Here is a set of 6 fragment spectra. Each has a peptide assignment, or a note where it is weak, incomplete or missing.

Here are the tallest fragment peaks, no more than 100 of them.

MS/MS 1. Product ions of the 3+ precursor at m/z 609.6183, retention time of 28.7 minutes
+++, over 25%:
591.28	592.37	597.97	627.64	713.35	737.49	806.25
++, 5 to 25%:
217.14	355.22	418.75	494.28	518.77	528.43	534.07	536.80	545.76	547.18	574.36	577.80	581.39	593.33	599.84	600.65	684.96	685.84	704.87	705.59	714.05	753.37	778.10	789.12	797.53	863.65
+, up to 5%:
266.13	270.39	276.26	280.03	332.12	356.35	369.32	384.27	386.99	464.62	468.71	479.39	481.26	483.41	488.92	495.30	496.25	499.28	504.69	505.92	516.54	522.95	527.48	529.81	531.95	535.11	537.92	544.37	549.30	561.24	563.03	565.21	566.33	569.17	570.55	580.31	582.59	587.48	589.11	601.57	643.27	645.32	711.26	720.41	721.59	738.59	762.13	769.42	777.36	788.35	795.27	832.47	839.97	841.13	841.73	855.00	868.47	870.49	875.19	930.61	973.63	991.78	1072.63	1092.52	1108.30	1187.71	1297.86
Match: TDGQGN(deam)SKDSVQDSFIK
Confidence: 0.95
PTMs: deamidation on N6 | Precursor mass error: +0.0 ppm | Precursor neutral mass: 1825.833 Da
Fragment matches: b2 at 217.14; y4 at 494.28; y4 M+1 at 495.30; y14^3 at 518.77; b11-18^2 at 536.80; b11^2 at 545.76; b6 at 574.36; y5-18 at 591.28; y5-17 at 592.37; y5-17 M+1 at 593.33; y11^2 at 627.64; y12^2 at 684.96; y13^2 at 713.35; y6 at 737.49; y6 M+1 at 738.59; y15^2 at 806.25; y16^2 at 863.65

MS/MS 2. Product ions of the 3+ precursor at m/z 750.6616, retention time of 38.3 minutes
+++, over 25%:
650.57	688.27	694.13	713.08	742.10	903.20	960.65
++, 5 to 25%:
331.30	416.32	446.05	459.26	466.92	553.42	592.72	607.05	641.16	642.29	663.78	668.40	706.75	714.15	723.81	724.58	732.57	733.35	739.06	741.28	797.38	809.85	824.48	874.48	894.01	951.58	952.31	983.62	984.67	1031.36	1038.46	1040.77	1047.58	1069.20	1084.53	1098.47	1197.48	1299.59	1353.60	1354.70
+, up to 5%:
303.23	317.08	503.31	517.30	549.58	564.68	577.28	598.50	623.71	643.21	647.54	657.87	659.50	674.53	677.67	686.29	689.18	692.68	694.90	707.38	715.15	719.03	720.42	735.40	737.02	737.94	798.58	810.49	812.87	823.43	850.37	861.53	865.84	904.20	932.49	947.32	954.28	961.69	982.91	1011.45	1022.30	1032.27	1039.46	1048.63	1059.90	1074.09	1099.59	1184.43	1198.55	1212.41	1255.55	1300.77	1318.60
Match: LGC(cam)N(deam)GEDGYVHDAHC(cam)LIYR
Confidence: 0.98
PTMs: carbamidomethylation on C3, deamidation on N4 and carbamidomethylation on C15 | Precursor mass error: -0.0 ppm | Precursor neutral mass: 2248.963 Da
Fragment matches: a3 at 303.23; b4 at 446.05; b5 at 503.31; y9^2 at 592.72; y10^2 at 642.29; b12-18^2 at 650.57; y17^3 at 694.13; y18^3 at 713.08; y11^2 at 723.81; y13^2 at 809.85; y6 at 861.53; y14^2 at 874.48; y15^2 at 903.20; y7 at 932.49; y16-18^2 at 951.58; y16^2 at 960.65; y17^2 at 1040.77; y8 at 1047.58; y8 M+1 at 1048.63; y18^2 at 1069.20; y9 at 1184.43; b12 at 1318.60

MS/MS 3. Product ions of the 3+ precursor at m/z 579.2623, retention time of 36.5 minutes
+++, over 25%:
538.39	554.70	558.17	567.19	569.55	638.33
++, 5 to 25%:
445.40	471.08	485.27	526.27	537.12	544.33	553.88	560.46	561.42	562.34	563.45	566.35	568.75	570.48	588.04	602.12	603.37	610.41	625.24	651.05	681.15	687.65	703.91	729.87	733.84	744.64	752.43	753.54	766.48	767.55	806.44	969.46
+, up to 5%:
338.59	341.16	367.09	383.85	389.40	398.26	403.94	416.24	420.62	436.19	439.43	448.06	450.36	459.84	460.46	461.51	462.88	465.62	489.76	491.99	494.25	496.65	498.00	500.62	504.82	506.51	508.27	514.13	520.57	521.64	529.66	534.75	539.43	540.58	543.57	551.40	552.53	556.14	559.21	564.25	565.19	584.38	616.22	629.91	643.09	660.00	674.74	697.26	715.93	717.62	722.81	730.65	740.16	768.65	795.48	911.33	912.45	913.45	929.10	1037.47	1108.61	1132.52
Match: ETVMTVWHAAC(cam)TC(pam)R
Confidence: 0.65
Precursor neutral mass: 1734.765 Da
Fragment matches: y7^2 at 445.40; y8^2 at 538.39; b10-18^2 at 554.70; y9^2 at 588.04; y4 at 610.41; y10^2 at 638.33; y11^2 at 703.91; y6 at 752.43

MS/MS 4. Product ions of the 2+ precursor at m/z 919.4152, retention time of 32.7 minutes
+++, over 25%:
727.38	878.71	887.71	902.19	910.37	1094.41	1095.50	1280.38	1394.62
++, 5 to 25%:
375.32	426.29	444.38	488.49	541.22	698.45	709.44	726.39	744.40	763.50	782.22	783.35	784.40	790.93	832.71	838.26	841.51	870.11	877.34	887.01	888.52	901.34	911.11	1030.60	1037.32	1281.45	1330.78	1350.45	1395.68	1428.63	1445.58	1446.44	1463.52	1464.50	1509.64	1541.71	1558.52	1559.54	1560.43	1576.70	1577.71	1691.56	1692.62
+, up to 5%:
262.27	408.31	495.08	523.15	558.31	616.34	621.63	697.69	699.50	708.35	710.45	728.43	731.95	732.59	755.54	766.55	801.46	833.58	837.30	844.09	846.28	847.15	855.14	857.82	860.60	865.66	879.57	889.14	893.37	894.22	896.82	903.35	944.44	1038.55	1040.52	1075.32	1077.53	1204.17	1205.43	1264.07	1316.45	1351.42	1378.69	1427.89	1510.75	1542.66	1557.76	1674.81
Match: VGTADNWGC(cam)NM(ox)QIIDK
Confidence: 0.99
PTMs: carbamidomethylation on C9 and oxidation on M11 | Precursor mass error: +1.3 ppm | Precursor neutral mass: 1836.816 Da | Specificity: one end was not made by the enzyme
Fragment matches: y3 at 375.32; b5 at 444.38; y4 at 488.49; b6-17 at 541.22; b6 at 558.31; y5 at 616.34; b7-18 at 726.39; b7-17 at 727.38; b7-17 M+1 at 728.43; b7 at 744.40; y6 at 763.50; b8-18 at 783.35; y13^2 at 790.93; b8 at 801.46; y14^2 at 841.51; y15^2 at 870.11; y7 at 877.34; precursor-18^2 at 910.37; y8 at 1037.32; b10 at 1075.32; y9 at 1094.41; y9 M+1 at 1095.50; b11-17 at 1205.43; y10 at 1280.38; y10 M+1 at 1281.45; b12 at 1350.45; b12 M+1 at 1351.42; y11 at 1394.62; y11 M+1 at 1395.68; b13-18 at 1445.58; b13-18 M+1 at 1446.44; b13 at 1463.52; b13 M+1 at 1464.50; y12 at 1509.64; y12 M+1 at 1510.75; b14-18 at 1558.52; b14-17 at 1559.54; b14-17 M+1 at 1560.43; b14 at 1576.70; b14 M+1 at 1577.71; b15 at 1691.56; b15 M+1 at 1692.62

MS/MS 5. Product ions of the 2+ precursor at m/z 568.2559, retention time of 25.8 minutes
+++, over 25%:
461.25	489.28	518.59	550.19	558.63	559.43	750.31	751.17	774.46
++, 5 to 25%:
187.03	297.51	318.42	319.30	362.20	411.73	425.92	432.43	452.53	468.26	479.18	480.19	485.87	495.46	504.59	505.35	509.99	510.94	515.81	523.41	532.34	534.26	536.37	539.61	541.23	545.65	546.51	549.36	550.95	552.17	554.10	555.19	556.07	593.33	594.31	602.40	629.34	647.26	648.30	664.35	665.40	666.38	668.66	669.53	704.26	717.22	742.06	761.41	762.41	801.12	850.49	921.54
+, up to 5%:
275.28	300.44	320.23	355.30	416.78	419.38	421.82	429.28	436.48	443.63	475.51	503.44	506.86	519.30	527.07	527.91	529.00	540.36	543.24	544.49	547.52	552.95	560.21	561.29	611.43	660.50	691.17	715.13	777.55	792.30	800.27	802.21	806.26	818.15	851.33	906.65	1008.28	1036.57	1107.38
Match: DVM(ox)GDLGNE(me)R
Confidence: 0.90
PTMs: oxidation on M3 and methylation on E9 | Precursor mass error: -0.3 ppm | Precursor neutral mass: 1134.497 Da
Fragment matches: b3 at 362.20; y3 at 432.43; y8^2 at 461.25; y4 at 489.28; b5 at 534.26; y5 at 602.40; b6-18 at 629.34; b6 at 647.26; b6 M+1 at 648.30; b7 at 704.26; y7 at 774.46; y8 at 921.54

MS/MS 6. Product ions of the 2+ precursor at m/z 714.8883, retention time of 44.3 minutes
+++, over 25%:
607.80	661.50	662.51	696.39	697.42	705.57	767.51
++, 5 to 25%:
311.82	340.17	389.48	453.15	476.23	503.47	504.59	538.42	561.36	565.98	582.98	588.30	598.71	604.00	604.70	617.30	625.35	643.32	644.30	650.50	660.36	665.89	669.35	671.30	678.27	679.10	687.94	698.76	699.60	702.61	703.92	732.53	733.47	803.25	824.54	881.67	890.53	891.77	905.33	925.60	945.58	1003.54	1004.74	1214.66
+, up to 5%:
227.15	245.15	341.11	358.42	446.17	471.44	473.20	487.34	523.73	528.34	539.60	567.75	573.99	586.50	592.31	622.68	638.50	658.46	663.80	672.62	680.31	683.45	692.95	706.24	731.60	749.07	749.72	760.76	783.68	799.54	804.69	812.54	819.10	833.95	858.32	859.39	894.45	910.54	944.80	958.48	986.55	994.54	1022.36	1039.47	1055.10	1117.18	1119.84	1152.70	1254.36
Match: DVPILSAAGTN(deam)TIR
Confidence: 0.95
PTMs: deamidation on N11 | Precursor mass error: +0.0 ppm | Precursor neutral mass: 1427.762 Da
Fragment matches: y3 at 389.48; y4-17 at 487.34; b5 at 538.42; b5 M+1 at 539.60; y12^2 at 607.80; b6 at 625.35; y6-18 at 644.30; y6 at 662.51; b7 at 696.39; precursor-18^2 at 705.57; y7 at 733.47; b8 at 767.51; b9 at 824.54; b10 at 925.60; y10-18 at 986.55; y10 at 1004.74; y12 at 1214.66

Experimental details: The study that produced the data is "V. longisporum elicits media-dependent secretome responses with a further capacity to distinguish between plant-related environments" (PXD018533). Origin (species): Verticillium longisporum. Supernatant proteins precipitated with TCA/acetone, separated by 12% SDS-PAGE, lanes cut into ten slices, in-gel trypsin digestion; C18 PepMap nano-LC with LTQ Velos Pro MS/MS; Proteome Discoverer Sequest/Mascot search, spectral counting. The sample: strain: Vl43; material: culture supernatant (exoproteome); medium: simulated xylem medium; time: 4 days in test medium after 4 days pre-culture. Proteolytic enzyme: trypsin. How were the spectra acquired? On LTQ Orbitrap Velos, using CID. Fragment m/z values are accurate only to about 0.5.